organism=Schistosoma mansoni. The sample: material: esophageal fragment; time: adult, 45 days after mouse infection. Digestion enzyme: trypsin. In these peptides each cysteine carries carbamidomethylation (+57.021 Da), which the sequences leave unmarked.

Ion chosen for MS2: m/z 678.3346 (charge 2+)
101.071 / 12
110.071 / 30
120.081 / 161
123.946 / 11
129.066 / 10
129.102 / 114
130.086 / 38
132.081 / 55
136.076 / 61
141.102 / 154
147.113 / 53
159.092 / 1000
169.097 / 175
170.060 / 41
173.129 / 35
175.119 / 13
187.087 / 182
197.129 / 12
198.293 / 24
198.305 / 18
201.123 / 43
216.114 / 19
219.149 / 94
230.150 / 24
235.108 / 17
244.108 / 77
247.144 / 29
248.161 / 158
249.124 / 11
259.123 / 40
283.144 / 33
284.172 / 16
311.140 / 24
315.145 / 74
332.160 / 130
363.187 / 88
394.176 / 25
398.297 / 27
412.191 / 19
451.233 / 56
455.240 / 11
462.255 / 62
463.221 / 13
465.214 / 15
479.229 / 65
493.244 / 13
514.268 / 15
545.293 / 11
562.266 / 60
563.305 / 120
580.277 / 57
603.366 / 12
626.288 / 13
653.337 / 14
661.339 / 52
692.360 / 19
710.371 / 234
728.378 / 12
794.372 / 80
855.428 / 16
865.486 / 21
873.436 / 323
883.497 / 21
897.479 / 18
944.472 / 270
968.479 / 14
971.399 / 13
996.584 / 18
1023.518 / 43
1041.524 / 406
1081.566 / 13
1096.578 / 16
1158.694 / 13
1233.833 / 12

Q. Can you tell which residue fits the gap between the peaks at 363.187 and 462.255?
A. The match is valine (V): gap 99.068, residue mass 99.068.

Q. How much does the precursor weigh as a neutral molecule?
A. It comes to 1354.655 Da, via (m/z − 1.00728) × 2.

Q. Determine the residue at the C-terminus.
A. Lysine, written K.

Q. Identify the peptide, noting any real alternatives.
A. AGWPAYFTVDTK (prob. 99%)

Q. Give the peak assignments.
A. 147.113: y1; 248.161: y2; 363.187: y3; 462.255: y4; 563.305: y5; 710.371: y6; 873.436: y7; 944.472: y8; 1041.524: y9; 129.066: b2; 315.145: b3; 129.102: y1-18; 130.086: y1-17; 230.150: y2-18; 545.293: y5-18; 692.360: y6-18; 855.428: y7-18; 1023.518: y9-18; 101.071: a2; 141.102: internal PA-28; 169.097: internal PA; 173.129: internal TV-28; 201.123: internal TV; 216.114: internal GW-28; 235.108: internal AY; 244.108: internal GW; 249.124: internal FT; 283.144: internal YF-28; 311.140: internal YF; 332.160: internal PAY; 463.221: internal FTVD; 479.229: internal PAYF; 580.277: internal PAYFT; 120.081: Imm-F; 136.076: Imm-Y; 159.092: Imm-W

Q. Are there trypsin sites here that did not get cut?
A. No, none.

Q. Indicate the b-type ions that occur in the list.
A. b2 and b3.

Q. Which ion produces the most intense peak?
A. m/z 159.092 is Imm-W: the immonium ion of tryptophan.